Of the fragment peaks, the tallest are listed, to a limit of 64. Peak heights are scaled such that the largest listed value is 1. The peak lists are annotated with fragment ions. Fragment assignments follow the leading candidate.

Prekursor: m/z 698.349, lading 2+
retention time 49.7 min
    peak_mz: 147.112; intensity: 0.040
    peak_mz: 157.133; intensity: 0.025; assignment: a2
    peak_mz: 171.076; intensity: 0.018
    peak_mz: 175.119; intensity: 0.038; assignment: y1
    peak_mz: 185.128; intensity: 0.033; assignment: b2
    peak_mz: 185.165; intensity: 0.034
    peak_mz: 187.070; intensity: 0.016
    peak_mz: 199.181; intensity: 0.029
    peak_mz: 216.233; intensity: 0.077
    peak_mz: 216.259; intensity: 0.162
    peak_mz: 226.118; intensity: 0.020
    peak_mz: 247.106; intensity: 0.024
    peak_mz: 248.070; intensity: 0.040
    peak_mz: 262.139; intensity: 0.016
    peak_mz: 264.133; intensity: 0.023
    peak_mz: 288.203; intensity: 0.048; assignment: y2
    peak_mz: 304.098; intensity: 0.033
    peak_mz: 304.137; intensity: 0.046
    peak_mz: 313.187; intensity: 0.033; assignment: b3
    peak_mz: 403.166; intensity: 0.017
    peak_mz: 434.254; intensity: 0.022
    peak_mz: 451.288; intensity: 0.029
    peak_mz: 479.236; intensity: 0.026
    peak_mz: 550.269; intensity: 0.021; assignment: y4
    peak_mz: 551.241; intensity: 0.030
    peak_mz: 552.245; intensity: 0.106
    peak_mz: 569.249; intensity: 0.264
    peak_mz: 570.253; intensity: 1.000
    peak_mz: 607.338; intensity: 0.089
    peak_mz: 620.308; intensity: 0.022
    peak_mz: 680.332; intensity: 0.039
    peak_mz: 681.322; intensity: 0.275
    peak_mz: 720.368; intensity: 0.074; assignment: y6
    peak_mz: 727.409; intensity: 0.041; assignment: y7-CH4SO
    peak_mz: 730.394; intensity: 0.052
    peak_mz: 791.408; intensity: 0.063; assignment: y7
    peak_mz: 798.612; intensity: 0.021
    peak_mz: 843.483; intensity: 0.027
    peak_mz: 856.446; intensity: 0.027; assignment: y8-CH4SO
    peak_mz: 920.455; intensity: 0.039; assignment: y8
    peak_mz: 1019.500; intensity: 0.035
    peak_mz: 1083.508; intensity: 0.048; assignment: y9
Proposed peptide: LAQYEAGLM[Oxidation]DLR
ID confidence: very likely
Chemical formula: C60H98N16O20S; Calculated monoisotopic mass: 1394.6864 Da; Explained intensity: 16%; Bond coverage: 8 of 11; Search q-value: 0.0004; Protein match: Laminin subunit alpha-5 (LAMA5, A0A3Q1MA79)

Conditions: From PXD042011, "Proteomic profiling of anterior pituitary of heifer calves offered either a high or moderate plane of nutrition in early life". The sample comes from Bos taurus. Conditions of this sample: material: anterior pituitary; treatment: high plane of nutrition; time: 21 weeks of age. The proteins underwent trypsin digestion. Instrument: Q Exactive HF, HCD.